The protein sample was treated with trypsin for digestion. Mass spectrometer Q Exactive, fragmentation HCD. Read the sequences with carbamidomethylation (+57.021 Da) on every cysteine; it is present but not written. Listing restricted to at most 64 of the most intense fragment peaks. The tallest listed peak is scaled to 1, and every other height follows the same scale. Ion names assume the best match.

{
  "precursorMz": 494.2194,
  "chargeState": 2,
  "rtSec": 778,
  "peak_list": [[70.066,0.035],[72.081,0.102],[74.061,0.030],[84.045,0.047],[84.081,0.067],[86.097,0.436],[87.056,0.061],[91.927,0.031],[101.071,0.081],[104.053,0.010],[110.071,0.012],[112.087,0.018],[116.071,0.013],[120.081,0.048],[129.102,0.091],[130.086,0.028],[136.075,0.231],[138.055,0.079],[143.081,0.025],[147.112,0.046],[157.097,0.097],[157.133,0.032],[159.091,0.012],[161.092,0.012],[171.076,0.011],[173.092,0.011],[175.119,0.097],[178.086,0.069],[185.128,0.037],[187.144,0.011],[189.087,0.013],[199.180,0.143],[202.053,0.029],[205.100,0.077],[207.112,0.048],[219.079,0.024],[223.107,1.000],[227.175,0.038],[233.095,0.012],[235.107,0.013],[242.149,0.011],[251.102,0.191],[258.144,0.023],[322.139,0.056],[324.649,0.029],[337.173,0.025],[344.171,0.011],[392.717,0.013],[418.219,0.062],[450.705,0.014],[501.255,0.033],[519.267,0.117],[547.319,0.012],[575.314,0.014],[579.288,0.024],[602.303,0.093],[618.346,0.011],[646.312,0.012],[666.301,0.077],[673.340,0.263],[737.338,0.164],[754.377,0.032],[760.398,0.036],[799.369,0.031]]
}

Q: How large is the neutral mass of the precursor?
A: Take the m/z, subtract 1.00728, multiply what remains by 2, and you get 986.424 Da.

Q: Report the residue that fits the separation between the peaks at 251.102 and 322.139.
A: That is a gap of 71.037, so it matches alanine (A) (residue mass 71.037).

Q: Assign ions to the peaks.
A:
- 74.061: imm T
- 104.053: imm M
- 112.087: imm R-NH3
- 136.075: imm Y
- 159.091: imm W
- 175.119: y1
- 207.112: internal-YA-CO
- 219.079: internal-AM(+15.99)
- 223.107: a2
- 235.107: internal-YA
- 251.102: b2
- 322.139: b3
- 324.649: y5-H2O(2+)
- 344.171: y2-NH3
- 418.219: y3
- 450.705: y7(2+)
- 501.255: y4-H2O
- 519.267: y4
- 602.303: y5-CH4SO
- 666.301: y5
- 673.340: y6-CH4SO
- 737.338: y6

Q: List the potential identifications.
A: SYAM(+15.99)TGWR (confidence 0.99)

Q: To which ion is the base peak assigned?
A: m/z 223.107 = a2; the first 2 residues (SY), charge 1+, minus CO.

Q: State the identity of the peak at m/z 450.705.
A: m/z 450.705 represents y7(2+), namely the last 7 residues (YAMTGWR), charge 2+.

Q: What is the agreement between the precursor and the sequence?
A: Theory gives m/z 494.2213; the error is then -3.8 ppm.